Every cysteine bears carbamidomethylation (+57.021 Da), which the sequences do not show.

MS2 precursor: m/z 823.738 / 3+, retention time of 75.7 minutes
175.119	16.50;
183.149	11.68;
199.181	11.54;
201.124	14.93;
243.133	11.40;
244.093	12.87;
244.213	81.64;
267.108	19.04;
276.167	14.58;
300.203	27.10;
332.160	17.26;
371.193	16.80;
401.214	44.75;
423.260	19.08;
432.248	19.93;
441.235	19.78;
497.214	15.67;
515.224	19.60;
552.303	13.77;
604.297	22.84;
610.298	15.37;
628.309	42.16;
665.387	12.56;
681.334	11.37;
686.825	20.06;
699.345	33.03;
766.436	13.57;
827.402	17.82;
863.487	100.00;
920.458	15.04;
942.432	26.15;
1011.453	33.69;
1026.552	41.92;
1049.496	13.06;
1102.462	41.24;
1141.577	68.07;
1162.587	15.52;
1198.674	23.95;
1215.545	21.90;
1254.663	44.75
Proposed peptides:
* EHTFIAQDCIIDYPTLEYIK (99%)
Molecular formula: C113H169N25O35S | Matched intensity: 63% | Protein: Chitinase domain-containing protein 1 (EHI_001880, C4M5K2) | Location: 267-286 | Species: Entamoeba histolytica | Measured neutral mass: 2468.192 Da | Residues whose order the peaks leave open: E1-H2, T3-F4, Y18-K20
What each peak is:
863.487	y7
1141.577	y9
1254.663	y10
628.309	b5
1026.552	y8
1102.462	b9
699.345	b6
942.432	b8
604.297	PTLEY internal
1215.545	b10
432.248	y7 2+
441.235	PTLE internal
515.224	b4
423.260	y3
267.108	b2
827.402	b7
497.214	b4-H2O
610.298	b5-H2O
552.303	y4
766.436	y6
244.093	QD internal
665.387	y5
681.334	b6-H2O
Another precursor seems to contribute: IEQILEGVVNDFNR, 2+, precursor 823.43. Ions: y1 175.119, b2 243.133, b3 371.193, y8 920.458, y9 1049.496, y10 1162.587

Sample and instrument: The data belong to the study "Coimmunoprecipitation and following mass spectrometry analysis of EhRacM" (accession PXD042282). The origin of the sample is Entamoeba histolytica HM-1:IMSS. The sample: strain: HM-1:IMSS; material: trophozoites; genotype: empty vector (pEhEx-HA mock); treatment: DSP crosslinking; medium: BIS medium; extract: anti-HA co-immunoprecipitation eluate. The proteins had been digested by trypsin. Mass spectrometer: Orbitrap Fusion Lumos.